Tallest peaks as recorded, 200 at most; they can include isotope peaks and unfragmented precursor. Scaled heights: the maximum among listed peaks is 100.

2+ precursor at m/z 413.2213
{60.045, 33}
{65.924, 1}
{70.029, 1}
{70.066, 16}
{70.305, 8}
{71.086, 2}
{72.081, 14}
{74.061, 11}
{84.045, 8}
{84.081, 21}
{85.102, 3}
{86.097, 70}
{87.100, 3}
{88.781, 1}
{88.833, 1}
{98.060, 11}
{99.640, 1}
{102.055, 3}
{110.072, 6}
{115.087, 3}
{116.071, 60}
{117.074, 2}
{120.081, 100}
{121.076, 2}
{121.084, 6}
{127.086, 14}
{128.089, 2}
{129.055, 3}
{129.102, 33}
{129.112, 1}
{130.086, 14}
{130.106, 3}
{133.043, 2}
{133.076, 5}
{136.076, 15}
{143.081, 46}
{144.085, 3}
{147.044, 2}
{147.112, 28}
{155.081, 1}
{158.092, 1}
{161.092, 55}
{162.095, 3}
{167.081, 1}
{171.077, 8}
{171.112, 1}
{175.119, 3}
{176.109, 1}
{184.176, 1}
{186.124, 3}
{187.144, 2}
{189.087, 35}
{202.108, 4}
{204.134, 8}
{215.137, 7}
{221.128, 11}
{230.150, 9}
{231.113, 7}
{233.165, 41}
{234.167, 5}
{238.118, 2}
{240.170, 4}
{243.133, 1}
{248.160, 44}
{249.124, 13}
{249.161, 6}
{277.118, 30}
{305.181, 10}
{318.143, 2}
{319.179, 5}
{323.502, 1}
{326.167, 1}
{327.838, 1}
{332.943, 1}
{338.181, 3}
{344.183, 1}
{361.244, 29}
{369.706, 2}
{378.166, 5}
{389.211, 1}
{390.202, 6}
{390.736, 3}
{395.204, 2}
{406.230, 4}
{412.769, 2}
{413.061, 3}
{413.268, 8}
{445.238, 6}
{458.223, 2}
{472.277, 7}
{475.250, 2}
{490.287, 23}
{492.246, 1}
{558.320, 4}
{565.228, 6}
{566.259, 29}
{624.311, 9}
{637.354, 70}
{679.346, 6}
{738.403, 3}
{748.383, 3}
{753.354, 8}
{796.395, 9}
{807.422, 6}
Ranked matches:
1. STFEITK, 99%
Monoisotopic mass: 824.4280 Da
Matched intensity: 62%
From protein: Fused isobutyryl-CoA mutase (icmF, A0A1J7CIH4)
Location: 411-417
Protein's organism: Flavobacterium johnsoniae
Precursor neutral mass: 824.428 Da
Order taken from the database: none
Ions assigned:
* 60.05 = a1
* 74.06 = T immonium
* 84.05 = E-H2O immonium
* 84.08 = K-NH3 immonium
* 86.10 = L/I immonium
* 87.10 = L/I immonium 13C
* 102.06 = E immonium
* 120.08 = F immonium
* 121.08 = F immonium 13C
* 129.10 = y1-H2O
* 130.09 = y1-NH3
* 130.11 = y1-H2O 13C
* 147.11 = y1
* 161.09 = a2
* 162.10 = a2 13C
* 171.08 = b2-H2O
* 187.14 = int. IT-CO
* 189.09 = b2
* 215.14 = int. IT
* 221.13 = int. TF-CO
* 230.15 = y2-H2O
* 231.11 = int. TF-H2O
* 243.13 = int. EI
* 248.16 = y2
* 249.12 = int. TF
* 249.16 = y2 13C
* 277.12 = int. FE
* 318.14 = b3-H2O
* 319.18 = y5²⁺
* 344.18 = int. EIT
* 361.24 = y3
* 369.71 = y6²⁺
* 378.17 = int. TFE
* 390.20 = int. FEI
* 472.28 = y4-H2O
* 490.29 = y4
* 637.35 = y5
* 738.40 = y6

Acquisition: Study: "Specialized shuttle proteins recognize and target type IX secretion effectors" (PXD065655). In terms of species, the sample is from Flavobacterium johnsoniae. Sample details: strain: CJ1827 (streptomycin-resistant derivative of ATCC 17061); material: cell lysate; medium: Casitone Yeast Extract (CYE); extract: anti-GFP co-immunoprecipitation after DSSO cross-linking. Proteins were digested with trypsin. Analysis was carried out on Q Exactive Plus. These are deconvoluted peaks, so an ion of higher charge, the precursor included, can appear at its 1+ m/z.